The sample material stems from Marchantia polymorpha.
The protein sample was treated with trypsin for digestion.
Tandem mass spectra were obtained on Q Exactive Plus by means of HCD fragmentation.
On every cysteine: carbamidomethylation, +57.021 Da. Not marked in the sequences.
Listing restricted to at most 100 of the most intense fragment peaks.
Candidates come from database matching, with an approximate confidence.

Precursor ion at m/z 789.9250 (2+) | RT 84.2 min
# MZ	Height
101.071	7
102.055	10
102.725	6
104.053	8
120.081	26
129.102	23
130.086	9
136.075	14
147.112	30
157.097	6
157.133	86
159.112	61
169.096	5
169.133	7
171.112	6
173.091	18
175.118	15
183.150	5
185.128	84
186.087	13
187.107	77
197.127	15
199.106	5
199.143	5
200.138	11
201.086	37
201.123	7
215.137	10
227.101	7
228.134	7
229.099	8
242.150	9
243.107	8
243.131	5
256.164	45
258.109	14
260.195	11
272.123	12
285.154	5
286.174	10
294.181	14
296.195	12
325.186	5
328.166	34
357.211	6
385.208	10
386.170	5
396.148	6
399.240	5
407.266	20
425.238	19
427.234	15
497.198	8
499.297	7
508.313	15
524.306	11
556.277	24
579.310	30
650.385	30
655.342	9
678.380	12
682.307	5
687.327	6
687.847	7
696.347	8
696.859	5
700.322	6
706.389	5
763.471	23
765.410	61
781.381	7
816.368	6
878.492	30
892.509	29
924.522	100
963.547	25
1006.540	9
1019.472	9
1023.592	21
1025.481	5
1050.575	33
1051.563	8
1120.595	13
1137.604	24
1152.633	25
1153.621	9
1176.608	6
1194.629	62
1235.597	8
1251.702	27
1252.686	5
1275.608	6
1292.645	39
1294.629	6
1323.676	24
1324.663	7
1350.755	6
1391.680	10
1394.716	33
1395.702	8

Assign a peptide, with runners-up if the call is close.
AIAEGSSAEIAATLFK (confident)

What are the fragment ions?
147.11 y1, 294.18 y2, 407.27 y3, 508.31 y4, 650.39 y6, 763.47 y7, 892.51 y8, 963.55 y9, 1050.58 y10, 1137.60 y11, 1194.63 y12, 1323.68 y13, 1394.72 y14, 185.13 b2, 256.16 b3, 385.21 b4, 687.33 b8, 816.37 b9, 129.10 y1-H2O, 130.09 y1-NH3, 1120.60 y11-NH3, 1176.61 y12-H2O, 157.13 a2, 357.21 a4, 258.11 internal AEG, 286.17 internal ATL, 102.06 imm E, 120.08 imm F